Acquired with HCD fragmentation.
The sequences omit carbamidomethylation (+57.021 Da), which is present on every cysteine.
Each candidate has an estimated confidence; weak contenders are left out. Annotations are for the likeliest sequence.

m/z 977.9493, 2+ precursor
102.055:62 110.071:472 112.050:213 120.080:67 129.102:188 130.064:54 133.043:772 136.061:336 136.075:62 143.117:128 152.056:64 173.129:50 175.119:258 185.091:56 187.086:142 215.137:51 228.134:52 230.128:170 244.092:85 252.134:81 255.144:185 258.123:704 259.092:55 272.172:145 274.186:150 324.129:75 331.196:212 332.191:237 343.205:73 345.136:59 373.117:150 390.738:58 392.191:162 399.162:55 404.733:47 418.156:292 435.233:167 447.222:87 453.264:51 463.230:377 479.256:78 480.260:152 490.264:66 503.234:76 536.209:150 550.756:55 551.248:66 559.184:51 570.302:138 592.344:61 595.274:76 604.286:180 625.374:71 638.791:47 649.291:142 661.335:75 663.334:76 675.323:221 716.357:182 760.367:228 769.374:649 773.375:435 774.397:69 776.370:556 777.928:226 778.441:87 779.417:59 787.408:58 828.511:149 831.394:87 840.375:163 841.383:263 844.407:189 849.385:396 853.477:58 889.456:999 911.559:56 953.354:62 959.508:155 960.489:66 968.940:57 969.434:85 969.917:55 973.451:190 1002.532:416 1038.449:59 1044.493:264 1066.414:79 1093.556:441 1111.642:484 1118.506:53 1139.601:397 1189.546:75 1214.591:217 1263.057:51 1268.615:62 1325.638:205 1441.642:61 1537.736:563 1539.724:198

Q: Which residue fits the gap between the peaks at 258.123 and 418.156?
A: The spacing comes out at 160.033. That corresponds to cysteine (C) with carbamidomethylation, residue mass 160.031.

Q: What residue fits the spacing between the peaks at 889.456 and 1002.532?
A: Gap of 113.076 observed, consistent with residue mass 113.084 for leucine or isoleucine (L/I).

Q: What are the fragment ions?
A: {"175.12": "y1 +R", "272.17": "y2 +P", "343.21": "y3 +A", "503.23": "y4 +C", "604.29": "y5 +T", "675.32": "y6 +A", "776.37": "y7 +T", "889.46": "y8 +L", "1002.53": "y9 +I", "1139.60": "y10 +H", "570.30": "y10++", "663.33": "y12++ +GE", "1537.74": "y14 +PD", "769.37": "y14++", "849.39": "y15++ +C", "258.12": "b2 +AW", "418.16": "b3 +C", "953.35": "b8", "255.14": "y2-NH3", "760.37": "y14-H2O++", "840.38": "y15-H2O++", "230.13": "a2", "968.94": "precursor-H2O++", "969.43": "precursor-NH3++", "215.14": "internal LT", "324.13": "internal GEH", "373.12": "internal CPD", "536.21": "internal PDGEH", "649.29": "internal PDGEHI", "102.06": "imm(E)", "110.07": "imm(H)", "133.04": "imm(C(cam))"}

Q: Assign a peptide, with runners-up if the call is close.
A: AWCPDGEHILTATCAPR
Assignment confidence: near certain

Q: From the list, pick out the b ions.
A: b2, b3 and b8.